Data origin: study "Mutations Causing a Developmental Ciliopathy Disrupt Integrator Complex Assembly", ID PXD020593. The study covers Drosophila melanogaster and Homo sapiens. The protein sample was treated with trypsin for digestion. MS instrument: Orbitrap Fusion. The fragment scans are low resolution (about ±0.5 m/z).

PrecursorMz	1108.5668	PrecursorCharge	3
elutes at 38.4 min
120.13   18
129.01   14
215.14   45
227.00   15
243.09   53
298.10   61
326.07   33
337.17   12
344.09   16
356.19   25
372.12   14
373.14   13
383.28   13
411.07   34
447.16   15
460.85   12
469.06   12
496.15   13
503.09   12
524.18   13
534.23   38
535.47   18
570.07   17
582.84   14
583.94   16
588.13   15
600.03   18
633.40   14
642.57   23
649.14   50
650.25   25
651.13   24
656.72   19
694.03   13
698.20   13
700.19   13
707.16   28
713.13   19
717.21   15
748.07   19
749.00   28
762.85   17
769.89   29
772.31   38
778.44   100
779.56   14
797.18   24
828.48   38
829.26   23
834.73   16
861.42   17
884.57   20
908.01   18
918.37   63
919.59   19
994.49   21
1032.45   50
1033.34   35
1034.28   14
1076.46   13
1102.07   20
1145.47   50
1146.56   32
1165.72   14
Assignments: y1-18 = 129.01, a2 = 215.14, b2 = 243.09, b3-18 = 326.07, b3 = 344.09, y3 = 447.16, y4 = 534.23, b5 = 570.07, y5 = 649.14, y5 iso1 = 650.25, b13^2+ = 772.31, y14^2+ = 778.44, b14^2+ = 828.48, y7 = 861.42, y8 = 918.37, y9 = 1032.45, y9 iso1 = 1033.34, y10 = 1145.47
Sequence: EITPEELQEKSEEILPAEILNGLVDSNWK (99%)
Calculated mass: 3322.6820 Da
Share of listed intensity explained: 45%
Backbone bonds with an ion: 13 of 28
Stretches of unproven order: E1-I2, P4-E5, E6-E13, P16-I19, L23-V24, N27-K29